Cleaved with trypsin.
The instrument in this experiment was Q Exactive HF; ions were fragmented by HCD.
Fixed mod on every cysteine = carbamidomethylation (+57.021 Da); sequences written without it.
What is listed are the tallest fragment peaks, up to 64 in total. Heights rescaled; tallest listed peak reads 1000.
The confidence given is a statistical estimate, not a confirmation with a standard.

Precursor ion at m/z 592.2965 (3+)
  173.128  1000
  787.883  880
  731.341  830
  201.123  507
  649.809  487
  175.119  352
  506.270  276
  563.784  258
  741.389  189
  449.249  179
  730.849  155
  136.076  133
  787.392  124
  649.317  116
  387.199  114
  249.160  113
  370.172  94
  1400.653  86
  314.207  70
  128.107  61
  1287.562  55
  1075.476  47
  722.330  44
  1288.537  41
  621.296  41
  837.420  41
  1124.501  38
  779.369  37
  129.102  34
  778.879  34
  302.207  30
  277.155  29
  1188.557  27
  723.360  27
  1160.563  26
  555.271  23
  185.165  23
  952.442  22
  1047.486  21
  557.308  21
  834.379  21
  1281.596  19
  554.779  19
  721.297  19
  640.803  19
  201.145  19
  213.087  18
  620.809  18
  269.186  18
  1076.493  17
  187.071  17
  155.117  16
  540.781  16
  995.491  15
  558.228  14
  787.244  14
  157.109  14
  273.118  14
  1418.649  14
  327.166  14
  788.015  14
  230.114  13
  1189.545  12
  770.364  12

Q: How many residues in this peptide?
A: 16 residues long.

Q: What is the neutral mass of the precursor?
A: It comes to 1773.868 Da, via (m/z − 1.00728) × 3.

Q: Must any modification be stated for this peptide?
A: None.

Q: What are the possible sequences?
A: TVIYGDNDRPSGIPDR (prob. 99%)

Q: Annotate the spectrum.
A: 136.076 -> Imm-Y, 157.109 -> y1-H2O+, 173.128 -> a2+, 175.119 -> y1+, 201.123 -> b2+, 213.087 -> PD internal, 249.160 -> IY-CO internal, 273.118 -> y2-NH3+, 277.155 -> IY internal, 314.207 -> b3+, 370.172 -> y3-NH3+, 387.199 -> y3+, 449.249 -> y8++, 554.779 -> y10-H2O++, 555.271 -> y10-NH3++, 557.308 -> y5+, 563.784 -> y10++, 621.296 -> y11++, 640.803 -> y12-H2O++, 649.317 -> b6+, 649.809 -> y12++, 722.330 -> y13-H2O++, 731.341 -> y13++, 741.389 -> y7+, 778.879 -> y14-H2O++, 779.369 -> y14-NH3++, 787.883 -> y14++, 837.420 -> y15++, 995.491 -> y9-NH3+